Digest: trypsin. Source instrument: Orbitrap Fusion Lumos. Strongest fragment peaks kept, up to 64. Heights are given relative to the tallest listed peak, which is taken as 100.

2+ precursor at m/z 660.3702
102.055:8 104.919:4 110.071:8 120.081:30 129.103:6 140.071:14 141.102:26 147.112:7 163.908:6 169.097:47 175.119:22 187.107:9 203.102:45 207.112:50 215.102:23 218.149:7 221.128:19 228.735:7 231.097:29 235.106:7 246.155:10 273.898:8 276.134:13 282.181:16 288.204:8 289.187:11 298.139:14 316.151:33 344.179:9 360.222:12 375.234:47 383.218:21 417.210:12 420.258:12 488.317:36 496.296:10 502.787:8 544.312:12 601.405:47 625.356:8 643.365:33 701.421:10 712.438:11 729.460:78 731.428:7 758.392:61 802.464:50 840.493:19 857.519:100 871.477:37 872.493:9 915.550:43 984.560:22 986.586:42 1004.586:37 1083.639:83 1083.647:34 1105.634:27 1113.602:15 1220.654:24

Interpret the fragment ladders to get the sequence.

The precursor has m/z 660.3702 and charge 2+, which gives a neutral mass of 1318.726 Da.

y series, reading in from the C-terminus, initial value water plus a proton (19.018):
y1 175.119: +156.101 = R
y2 288.204: +113.085 = L/I
y3 375.234: +87.030 = S
y4 488.317: +113.083 = L/I
y5 601.405: +113.088 = L/I
y6 729.460: +128.055 = Q
y7 857.519: +128.059 = Q
y8 1004.586: +147.067 = F
y9 1105.634: +101.048 = T
y10 1220.654: +115.020 = D
Taking the last y ion from MH+ leaves 99.08 = V

Reading the b ions from the N-terminus, with a proton (1.007) as the start:
b2 215.102: +214.095 = possibly D + V (order not shown)
b3 316.151: +101.049 = T

Record: peptide VDTFQQLLSLR, matched; mass 1318.725 Da, calculated. The masses do not tell L from I, so that choice is not read from the ladders.

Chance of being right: 0.99
Interpreted peaks:
- imm F, 120.081
- y1, 175.119
- a2, 187.107
- b2, 215.102
- internal-FQ, 276.134
- y2, 288.204
- b3-H2O, 298.139
- b3, 316.151
- y3, 375.234
- y7-H2O(2+), 420.258
- y4, 488.317
- y9-H2O(2+), 544.312
- y5, 601.405
- y6-NH3, 712.438
- y6, 729.460
- y7-NH3, 840.493
- y7, 857.519
- y8, 1004.586
- y9, 1105.634
- y10, 1220.654